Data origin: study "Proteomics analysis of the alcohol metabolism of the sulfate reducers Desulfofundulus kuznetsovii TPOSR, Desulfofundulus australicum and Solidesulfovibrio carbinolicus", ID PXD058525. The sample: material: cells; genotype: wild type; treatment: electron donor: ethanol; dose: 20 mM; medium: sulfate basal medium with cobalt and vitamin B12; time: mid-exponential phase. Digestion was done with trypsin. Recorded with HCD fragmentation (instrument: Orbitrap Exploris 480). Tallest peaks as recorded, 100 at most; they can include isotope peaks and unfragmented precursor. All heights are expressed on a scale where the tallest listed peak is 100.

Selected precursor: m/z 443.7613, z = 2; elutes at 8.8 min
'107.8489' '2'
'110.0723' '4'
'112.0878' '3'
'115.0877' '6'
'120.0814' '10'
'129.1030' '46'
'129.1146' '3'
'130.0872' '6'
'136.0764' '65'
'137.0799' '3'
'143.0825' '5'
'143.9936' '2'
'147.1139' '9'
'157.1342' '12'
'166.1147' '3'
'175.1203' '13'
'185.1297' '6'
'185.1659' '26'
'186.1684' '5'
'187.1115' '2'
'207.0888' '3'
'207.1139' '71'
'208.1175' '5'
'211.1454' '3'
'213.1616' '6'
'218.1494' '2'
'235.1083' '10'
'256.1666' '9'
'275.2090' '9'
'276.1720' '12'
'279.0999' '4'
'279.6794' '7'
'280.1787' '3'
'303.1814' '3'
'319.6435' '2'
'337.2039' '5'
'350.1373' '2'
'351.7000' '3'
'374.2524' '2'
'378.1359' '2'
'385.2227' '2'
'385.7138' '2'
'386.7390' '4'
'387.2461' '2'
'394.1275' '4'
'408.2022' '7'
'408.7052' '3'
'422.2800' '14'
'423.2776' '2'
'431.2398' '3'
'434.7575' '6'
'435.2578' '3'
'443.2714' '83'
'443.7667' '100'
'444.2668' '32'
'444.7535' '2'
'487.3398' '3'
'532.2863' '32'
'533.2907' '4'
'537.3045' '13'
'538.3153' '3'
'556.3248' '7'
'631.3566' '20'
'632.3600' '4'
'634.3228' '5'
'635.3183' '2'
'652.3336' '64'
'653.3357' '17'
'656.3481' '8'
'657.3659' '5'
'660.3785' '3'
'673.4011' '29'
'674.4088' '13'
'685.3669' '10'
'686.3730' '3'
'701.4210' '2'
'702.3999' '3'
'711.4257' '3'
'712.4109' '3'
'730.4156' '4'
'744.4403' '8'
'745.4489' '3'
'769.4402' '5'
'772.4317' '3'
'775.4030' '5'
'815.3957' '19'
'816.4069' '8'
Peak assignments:
- imm R-NH3, 112.09
- a2, 115.09
- imm R, 129.11
- b2, 143.08
- y1, 175.12
- b3, 256.17
- y3, 303.18
- y4, 431.24
- p-H2O++, 434.76
- p-H2O++ isotope, 435.26
- y5, 532.29
- y5 isotope, 533.29
- y6, 631.36
- y6 isotope, 632.36
- b8, 712.41
- y7, 744.44
- y7 isotope, 745.45
Peptide call: AALVTQGAR
ID confidence: secure, 99%
PTMs: none; Monoisotopic mass: 885.5032 Da; Explained intensity: 13%; Bond coverage: 6 of 8; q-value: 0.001; Protein: Cytidyltransferase (C3Y92_20335, A0A4V0YRF5); Measured neutral mass: 885.508 Da; Order not shown by the fragments: G7-A8
Probably co-isolated: AYDDFKK, charge 2, m/z 443.72; its peaks: y1 147.11, b2 235.11, y2 275.21, b3 350.14, y3 422.28, y4 537.30, y5 652.33, y6 815.40